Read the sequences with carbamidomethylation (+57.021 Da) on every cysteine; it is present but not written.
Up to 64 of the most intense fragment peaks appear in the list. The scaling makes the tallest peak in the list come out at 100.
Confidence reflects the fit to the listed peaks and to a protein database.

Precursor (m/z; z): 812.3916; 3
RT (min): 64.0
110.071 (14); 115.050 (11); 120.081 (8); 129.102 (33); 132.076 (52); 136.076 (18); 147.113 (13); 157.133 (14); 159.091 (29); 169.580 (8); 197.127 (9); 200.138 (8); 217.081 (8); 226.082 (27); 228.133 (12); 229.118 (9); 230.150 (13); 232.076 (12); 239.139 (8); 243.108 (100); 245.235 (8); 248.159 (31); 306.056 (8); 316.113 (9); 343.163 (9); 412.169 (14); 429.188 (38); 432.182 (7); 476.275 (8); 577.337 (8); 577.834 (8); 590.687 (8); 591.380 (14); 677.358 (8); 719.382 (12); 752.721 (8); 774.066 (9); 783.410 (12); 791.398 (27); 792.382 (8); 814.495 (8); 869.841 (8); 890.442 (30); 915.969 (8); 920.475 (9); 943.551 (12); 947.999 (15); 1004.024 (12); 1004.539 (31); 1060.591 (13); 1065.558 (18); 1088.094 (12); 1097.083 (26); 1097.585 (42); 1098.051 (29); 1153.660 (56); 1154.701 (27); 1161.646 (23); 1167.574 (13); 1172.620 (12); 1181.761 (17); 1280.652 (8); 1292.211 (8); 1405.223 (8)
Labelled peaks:
147.113 y_1
248.159 y_2
476.275 y_4
890.442 y_8
243.108 b_2
429.188 b_3
129.102 y_1-H2O
230.150 y_2-H2O
226.082 b_2-NH3
316.113 internal DEA
343.163 internal IDN
159.091 imm W
Likeliest peptide: NQWIDNVEKM[Oxidation]TGLVDEAIDTK 90%
PTMs: oxidation on M10
Chemical formula: C104H167N27O38S
Calculated mass: 2434.1686 Da
Precursor mass error: -6.4 ppm
Bond coverage: 6 of 20
Protein: Vinculin (VCL, P18206)
Location: 700-720
Measured neutral mass: 2434.153 Da

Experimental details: Origin (species): Homo sapiens. Peptides were produced with trypsin as the protease. Fragment ions were generated by HCD.